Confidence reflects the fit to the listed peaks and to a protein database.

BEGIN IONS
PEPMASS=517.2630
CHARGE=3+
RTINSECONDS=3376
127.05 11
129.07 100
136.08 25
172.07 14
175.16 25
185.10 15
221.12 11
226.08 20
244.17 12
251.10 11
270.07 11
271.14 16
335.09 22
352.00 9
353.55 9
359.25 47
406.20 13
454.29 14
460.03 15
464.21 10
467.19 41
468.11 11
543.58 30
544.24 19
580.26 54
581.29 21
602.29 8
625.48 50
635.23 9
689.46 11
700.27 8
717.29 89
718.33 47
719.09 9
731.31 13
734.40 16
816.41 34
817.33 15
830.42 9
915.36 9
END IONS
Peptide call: GDKYGNVVHLYER
Confidence: confident, 99%
Modified residues: none; Calculated monoisotopic mass: 1548.7685 Da; Precursor error: -0.9 ppm; Share of listed intensity explained: 62%; Bonds covered: 9 of 12; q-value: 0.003; Order not shown by the fragments: G1-D2, G5-N6, Y11-E12
Fragment assignments: 136.08 imm. Y; 175.16 y1; 359.25 y5 2+ or b7-NH3 2+; 460.03 y11 3+; 464.21 b4; 467.19 y3; 468.11 y3 iso1; 543.58 y9 2+; 580.26 y4; 581.29 y4 iso1; 625.48 y10 2+; 635.23 b6; 689.46 y11 2+; 700.27 y5-NH3; 717.29 y5; 718.33 y5 iso1; 734.40 b7; 816.41 y6; 817.33 y6 iso1; 915.36 y7

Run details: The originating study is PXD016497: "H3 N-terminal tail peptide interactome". This one is from Xenopus laevis. Protein cleavage by trypsin. Setup: Orbitrap Fusion, HCD. Fragment masses are of low resolution, good to about 0.5 m/z.